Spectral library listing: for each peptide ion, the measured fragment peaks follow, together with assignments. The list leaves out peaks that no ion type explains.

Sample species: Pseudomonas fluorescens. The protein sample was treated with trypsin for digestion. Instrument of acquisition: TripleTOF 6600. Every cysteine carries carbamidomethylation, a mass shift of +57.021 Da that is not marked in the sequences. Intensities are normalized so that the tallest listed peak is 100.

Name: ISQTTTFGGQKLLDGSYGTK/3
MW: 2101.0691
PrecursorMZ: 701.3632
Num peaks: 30
86.097 30 L/I immonium
101.071 7 Q immonium
129.103 4 y1-H2O
147.112 7 y1
173.129 8 a2
201.122 3 b2
216.098 6 internal-SQ
311.170 4 b3-H2O
430.226 2 b4
468.243 2 y4
612.296 21 y6
688.385 3 b13^2
727.329 28 y7
735.880 10 y14^2
840.407 26 y8
942.487 2 y18-H2O^2
953.498 23 y9
1081.586 6 y10
1266.662 2 y12
1323.690 21 y13
1358.749 3 b13-NH3
1470.757 4 y14
1471.758 6 y14 iso1
1571.795 22 y15
1672.868 31 y16
1773.904 52 y17
1884.932 9 y18-NH3
1901.960 44 y18
1970.988 11 y19-H2O
1988.998 100 y19
Assignment confidence: 99%

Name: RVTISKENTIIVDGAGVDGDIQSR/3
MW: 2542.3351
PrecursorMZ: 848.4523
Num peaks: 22
470.306 3 b4
503.292 2 y4
675.342 15 y6
685.433 1 b6
790.370 16 y7
814.474 3 b7
889.434 4 y8
946.461 25 y9
1017.495 5 y10
1029.570 2 b9
1074.517 24 y11
1114.658 4 a10
1124.643 1 b10-H2O
1142.650 3 b10
1189.546 30 y12
1255.736 4 b11
1270.598 1 y13-H2O
1288.612 25 y13
1401.698 16 y14
1469.835 4 b13
1869.010 2 b18
2543.340 100 precursor
Assignment confidence: 99%